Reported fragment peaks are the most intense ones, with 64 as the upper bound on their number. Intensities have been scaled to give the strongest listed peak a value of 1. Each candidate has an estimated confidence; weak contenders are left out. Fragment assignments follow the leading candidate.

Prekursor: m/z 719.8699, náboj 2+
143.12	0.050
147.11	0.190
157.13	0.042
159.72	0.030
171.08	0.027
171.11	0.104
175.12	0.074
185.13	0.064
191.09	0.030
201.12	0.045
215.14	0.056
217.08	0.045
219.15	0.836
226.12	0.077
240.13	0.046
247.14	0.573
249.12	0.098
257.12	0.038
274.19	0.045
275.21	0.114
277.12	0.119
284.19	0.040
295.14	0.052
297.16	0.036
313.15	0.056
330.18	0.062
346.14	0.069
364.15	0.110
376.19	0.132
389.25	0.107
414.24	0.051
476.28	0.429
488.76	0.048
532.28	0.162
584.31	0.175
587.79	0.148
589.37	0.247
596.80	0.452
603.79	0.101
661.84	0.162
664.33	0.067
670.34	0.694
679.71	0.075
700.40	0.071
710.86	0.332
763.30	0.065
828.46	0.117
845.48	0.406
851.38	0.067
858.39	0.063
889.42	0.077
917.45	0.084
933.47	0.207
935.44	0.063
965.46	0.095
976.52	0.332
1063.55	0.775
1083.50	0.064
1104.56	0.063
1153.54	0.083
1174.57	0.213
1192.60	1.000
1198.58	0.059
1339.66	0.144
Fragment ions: 147.11: y(1); 275.21: y(2); 389.25: y(3); 476.28: y(4); 589.37: y(5); 845.48: y(7); 976.52: y(8); 488.76: y(8)^2+; 1063.55: y(9); 532.28: y(9)^2+; 1192.60: y(10); 596.80: y(10)^2+; 1339.66: y(11); 670.34: y(11)^2+; 247.14: b(2); 376.19: b(3); 700.40: y(6)-17; 828.46: y(7)-17; 414.24: y(7)-18^2+; 587.79: y(10)-18^2+; 219.15: a(2); 710.86: precursor-18^2+; 201.12: LS internal; 217.08: ES internal; 249.12: FE-28 internal; 257.12: QQ internal; 277.12: FE internal; 330.18: SNK internal; 346.14: FES-18 internal; 364.15: FES internal
Proposed sequence: VFESMQQLSNKK (almost certain, 99%)
Elemental formula: C62H103N17O20S
Theoretical neutral mass: 1437.7286 Da
Precursor mass error: -2.3 ppm
Cleavages seen: 10 of 11

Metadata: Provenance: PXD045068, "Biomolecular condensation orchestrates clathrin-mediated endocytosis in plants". The sample material stems from Arabidopsis thaliana. Sample conditions: strain: PSB-D; material: cell suspension culture. Digestion was done with trypsin. What were the spectra measured on? Q Exactive.